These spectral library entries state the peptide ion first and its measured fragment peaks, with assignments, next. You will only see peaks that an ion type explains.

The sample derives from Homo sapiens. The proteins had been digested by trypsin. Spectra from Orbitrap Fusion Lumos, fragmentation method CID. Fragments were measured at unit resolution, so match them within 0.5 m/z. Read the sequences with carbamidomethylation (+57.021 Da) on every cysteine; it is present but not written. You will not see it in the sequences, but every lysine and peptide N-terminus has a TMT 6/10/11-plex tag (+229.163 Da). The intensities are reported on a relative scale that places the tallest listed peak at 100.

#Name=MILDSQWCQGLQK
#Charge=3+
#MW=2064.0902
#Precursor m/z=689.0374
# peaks
376.3 / 67 (y1)
377.2 / 15 (y1 iso1)
482.0 / 20 (y6^2)
504.4 / 100 (y2)
505.3 / 40 (y2 iso1)
552.6 / 31 (b7^2)
575.0 / 24 (y7^2)
587.4 / 13 (b3)
617.4 / 14 (y3)
673.4 / 19 (y9-18^2)
674.5 / 54 (y4)
675.4 / 23 (y4 iso1)
702.5 / 14 (b4)
724.8 / 36 (b10^2)
781.3 / 48 (b11^2)
802.5 / 19 (y5)
917.6 / 34 (b6)
918.6 / 24 (b6 iso1)
1103.6 / 21 (b7)
Est. probability: 99%

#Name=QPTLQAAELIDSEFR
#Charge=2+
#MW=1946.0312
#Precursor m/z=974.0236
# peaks
322.2 / 6 (y2)
330.3 / 7 (a1)
358.2 / 20 (b1)
538.3 / 30 (y4)
556.4 / 3 (b3)
653.3 / 5 (y5)
669.4 / 7 (b4)
766.4 / 4 (y6)
795.6 / 4 (y14^2)
797.6 / 10 (b5)
868.6 / 7 (b6)
879.5 / 10 (y7)
939.6 / 8 (b7)
965.4 / 10 (precursor-18^2)
1008.6 / 5 (y8)
1068.7 / 12 (b8)
1079.6 / 7 (y9)
1150.7 / 10 (y10)
1181.8 / 10 (b9)
1261.7 / 3 (y11-17)
1278.7 / 10 (y11)
1294.8 / 7 (b10)
1409.9 / 36 (b11)
1589.9 / 100 (y14)
1590.9 / 7 (y14 iso1)
1625.9 / 7 (b13)
1772.9 / 4 (b14)
Est. probability: 99%

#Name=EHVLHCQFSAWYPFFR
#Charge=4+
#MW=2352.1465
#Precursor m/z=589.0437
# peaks
283.9 / 30 (y4^2)
322.3 / 4 (y2)
365.5 / 13 (y5^2)
458.3 / 5 (y6^2)
469.3 / 8 (y3)
503.5 / 6 (b6^2)
542.6 / 56 (b11^3)
566.4 / 100 (y4)
597.0 / 12 (b12^3)
684.7 / 7 (b9^2)
719.9 / 27 (b10^2)
729.4 / 20 (y5)
730.5 / 9 (y5 iso1)
754.7 / 13 (y11^2)
812.9 / 38 (b11^2)
894.8 / 43 (b12^2)
915.5 / 4 (y6)
Est. probability: 99%

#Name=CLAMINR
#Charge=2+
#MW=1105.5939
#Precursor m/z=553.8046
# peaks
175.1 / 11 (y1)
272.2 / 15 (y2-17)
362.3 / 8 (a1)
390.3 / 24 (b1)
402.4 / 11 (y3)
475.3 / 5 (a2)
503.3 / 16 (b2)
533.3 / 15 (y4)
545.1 / 100 (precursor-18^2)
574.3 / 32 (b3)
604.4 / 20 (y5)
705.5 / 65 (b4)
717.4 / 29 (y6)
818.5 / 47 (b5)
932.5 / 35 (b6)
Est. probability: 99%

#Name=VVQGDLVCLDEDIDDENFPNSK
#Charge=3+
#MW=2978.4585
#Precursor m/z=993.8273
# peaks
376.3 / 3 (y1)
463.3 / 4 (y2)
674.5 / 100 (y4)
675.5 / 31 (y4 iso1)
821.6 / 15 (y5)
822.5 / 9 (y5 iso1)
841.6 / 7 (b6)
935.6 / 10 (y6)
936.5 / 5 (y6 iso1)
940.6 / 36 (b7 or y14^2)
1100.7 / 6 (b8)
1101.7 / 4 (b8 iso1)
1213.8 / 9 (b9)
1214.8 / 8 (b9 iso1)
1294.6 / 8 (y9)
1295.7 / 6 (y9 iso1)
1328.8 / 3 (b10)
1572.8 / 4 (b12)
1573.8 / 4 (b12 iso1)
1685.9 / 5 (b13)
1686.9 / 4 (b13 iso1)
Est. probability: 99%